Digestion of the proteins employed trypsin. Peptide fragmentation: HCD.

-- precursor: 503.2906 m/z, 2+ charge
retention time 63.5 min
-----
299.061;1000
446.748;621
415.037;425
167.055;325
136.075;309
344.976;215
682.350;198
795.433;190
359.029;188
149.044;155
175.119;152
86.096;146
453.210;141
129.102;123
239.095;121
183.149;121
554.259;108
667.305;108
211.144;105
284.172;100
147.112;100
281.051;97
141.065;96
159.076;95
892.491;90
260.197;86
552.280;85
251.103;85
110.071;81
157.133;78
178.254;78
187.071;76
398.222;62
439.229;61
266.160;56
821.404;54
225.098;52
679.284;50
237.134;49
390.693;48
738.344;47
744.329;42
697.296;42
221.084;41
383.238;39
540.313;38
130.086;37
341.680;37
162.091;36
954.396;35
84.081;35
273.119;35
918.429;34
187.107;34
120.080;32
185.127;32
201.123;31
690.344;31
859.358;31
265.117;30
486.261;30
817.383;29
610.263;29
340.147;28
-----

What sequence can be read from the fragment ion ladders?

The precursor's neutral mass is 1004.567 Da, given m/z 503.2906 and charge 2+.

The y series goes from the C-terminus, and its starting value is water plus a proton (19.018):
y1 175.119: +156.101 = R
y3 439.229: +264.110 = a gap consistent with T + Y
y4 554.259: +115.030 = D
y5 682.350: +128.091 = K
y6 795.433: +113.083 = L/I
y7 892.491: +97.058 = P
Mass difference, last y ion to MH+: 113.08 = L/I

Putting the steps together: LPLKD[gap 264.110]R. This is not a full sequence. Leu and Ile weigh the same, so both are written L.

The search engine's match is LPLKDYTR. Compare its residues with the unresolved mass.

264.110 = YT (calculated 264.111)
Total: 1004.565 Da calculated, 1004.567 Da from the precursor.

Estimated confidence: confident
Explained peaks: 84.081 (imm. K-NH3), 86.096 (imm. L/I), 136.075 (imm. Y), 175.119 (y1), 183.149 (a2), 211.144 (b2), 341.680 (y5++), 398.222 (y6++), 439.229 (y3), 446.748 (y7++), 554.259 (y4), 682.350 (y5), 795.433 (y6), 892.491 (y7)